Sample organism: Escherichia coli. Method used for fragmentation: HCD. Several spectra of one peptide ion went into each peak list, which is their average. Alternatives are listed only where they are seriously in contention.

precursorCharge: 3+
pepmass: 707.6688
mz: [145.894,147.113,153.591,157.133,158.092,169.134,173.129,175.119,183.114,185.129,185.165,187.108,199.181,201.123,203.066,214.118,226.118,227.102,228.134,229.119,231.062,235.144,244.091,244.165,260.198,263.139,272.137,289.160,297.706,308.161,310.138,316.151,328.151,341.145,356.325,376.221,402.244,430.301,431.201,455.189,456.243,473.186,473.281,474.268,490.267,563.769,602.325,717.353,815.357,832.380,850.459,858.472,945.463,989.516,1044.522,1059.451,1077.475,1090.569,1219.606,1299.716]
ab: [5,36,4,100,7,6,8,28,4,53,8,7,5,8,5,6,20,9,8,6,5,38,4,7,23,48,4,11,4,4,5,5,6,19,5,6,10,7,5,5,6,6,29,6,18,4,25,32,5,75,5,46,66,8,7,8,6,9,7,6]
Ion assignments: 157.133 = int AL-CO, 832.380 = y(7), 945.463 = y(8), 185.129 = int AL, 263.139 = b(2), 235.144 = a(2), 717.353 = y(6), 473.281 = y(4), 175.119 = y(1), 602.325 = y(5), 226.118 = int PQ, 341.145 = int PQD, 490.267 = b(4), 289.160 = y(2), 402.244 = y(3), 1059.451 = b(9)-H2O, 201.123 = int IN[Deamidated]-CO, 228.134 = int LN, 1044.522 = y(9), 187.108 = int SV, 158.092 = y(1)-NH3, 1077.475 = b(9), 229.119 = int IN[Deamidated], 376.221 = b(3), 473.186 = int IN[Deamidated]DE, 455.189 = int NPQD, 203.066 = int N[Deamidated]D-CO, 815.357 = y(7)-NH3, 231.062 = int N[Deamidated]D, 244.091 = int QD, 272.137 = y(2)-NH3
Peptide call: VYLNPQDC[Carbamidomethyl]SVIN[Deamidated]DEALNR
Certainty: confident
Modifications: carbamidomethylation on C8 and deamidation on N12
Cleavages seen: 12 of 17
Protein match: Putative glucose-6-phosphate 1-epimerase (yeaD, P39173)
Residues: 210-227